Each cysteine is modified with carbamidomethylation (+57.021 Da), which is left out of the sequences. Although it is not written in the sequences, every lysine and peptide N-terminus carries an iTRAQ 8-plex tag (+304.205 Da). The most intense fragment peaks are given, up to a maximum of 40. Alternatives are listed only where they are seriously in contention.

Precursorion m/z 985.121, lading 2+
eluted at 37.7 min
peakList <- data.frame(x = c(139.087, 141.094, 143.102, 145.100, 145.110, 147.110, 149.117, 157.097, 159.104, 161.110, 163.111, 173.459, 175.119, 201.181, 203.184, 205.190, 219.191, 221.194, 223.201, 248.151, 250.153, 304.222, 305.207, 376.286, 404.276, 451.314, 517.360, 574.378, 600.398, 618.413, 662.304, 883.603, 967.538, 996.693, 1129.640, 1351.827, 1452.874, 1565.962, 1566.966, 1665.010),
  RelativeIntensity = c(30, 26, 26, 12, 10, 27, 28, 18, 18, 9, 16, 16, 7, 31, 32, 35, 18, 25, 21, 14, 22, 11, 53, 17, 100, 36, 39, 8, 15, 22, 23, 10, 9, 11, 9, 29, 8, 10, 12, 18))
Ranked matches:
  VITPEEIKK | 0.99
Mods: only the fixed ones
Theoretical neutral mass: 1968.2387 Da
Share of listed intensity explained: 41%
Cleavages seen: 6 of 8
Measured neutral mass: 1968.227 Da
Residues the ladder does not order: P4-E6
Peak assignments: 404.276 = b1, 305.207 = intact tag, 517.360 = b2, 451.314 = y1, 1351.827 = y6, 618.413 = b3, 376.286 = a1, 600.398 = b3-H2O, 1566.966 = y8+i, 996.693 = y3, 1565.962 = y8, 883.603 = y2, 1452.874 = y7

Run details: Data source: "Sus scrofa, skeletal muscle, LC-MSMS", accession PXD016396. In terms of species, the sample is from Sus scrofa domesticus. The sample: run type: fraction series; strain: Duroc x Landrace x Large White crossbred; material: longissimus dorsi skeletal muscle; multiplexed diets: control (1.31% lysine), lysine deficiency (0.83% lysine), lysine rescue, pooled reference; fraction: 12. The proteins had been digested by trypsin. Run on Orbitrap Fusion, fragmented with HCD.